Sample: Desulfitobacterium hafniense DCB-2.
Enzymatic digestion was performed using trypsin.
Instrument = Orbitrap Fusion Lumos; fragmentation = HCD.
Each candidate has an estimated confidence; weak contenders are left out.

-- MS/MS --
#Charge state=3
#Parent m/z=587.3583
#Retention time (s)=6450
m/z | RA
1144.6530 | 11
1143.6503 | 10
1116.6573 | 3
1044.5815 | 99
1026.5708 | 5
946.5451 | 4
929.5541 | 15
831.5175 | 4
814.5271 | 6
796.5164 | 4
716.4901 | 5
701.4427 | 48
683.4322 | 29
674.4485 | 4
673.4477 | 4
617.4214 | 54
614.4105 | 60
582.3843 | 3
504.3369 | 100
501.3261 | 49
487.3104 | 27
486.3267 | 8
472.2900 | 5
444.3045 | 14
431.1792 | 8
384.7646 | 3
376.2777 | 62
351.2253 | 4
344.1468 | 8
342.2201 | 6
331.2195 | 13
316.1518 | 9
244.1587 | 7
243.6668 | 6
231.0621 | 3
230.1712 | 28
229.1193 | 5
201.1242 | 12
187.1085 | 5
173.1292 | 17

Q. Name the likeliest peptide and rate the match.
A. [TMT6plex]-TLGISLDDVIQK[TMT6plex], probability 0.99

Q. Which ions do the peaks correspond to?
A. 173.1292 (int(IS-CO)); 201.1242 (int(IS)); 229.1193 (int(LD)); 230.1712 (intact tag); 231.0621 (int(DD)); 244.1587 (y2-NH3++); 316.1518 (int(SLD)); 331.2195 (b1); 344.1468 (int(LDD)); 376.2777 (y1); 431.1792 (int(SLDD)); 444.3045 (b2); 486.3267 (y2-H2O); 487.3104 (y2-NH3); 501.3261 (b3); 504.3369 (y2); 614.4105 (b4); 617.4214 (y3); 673.4477 (a5); 683.4322 (b5-H2O); 701.4427 (b5); 716.4901 (y4); 796.5164 (b6-H2O); 814.5271 (b6); 831.5175 (y5); 929.5541 (b7); 946.5451 (y6); 1026.5708 (b8-H2O); 1044.5815 (b8); 1143.6503 (b9); 1144.6530 (b9 isotope)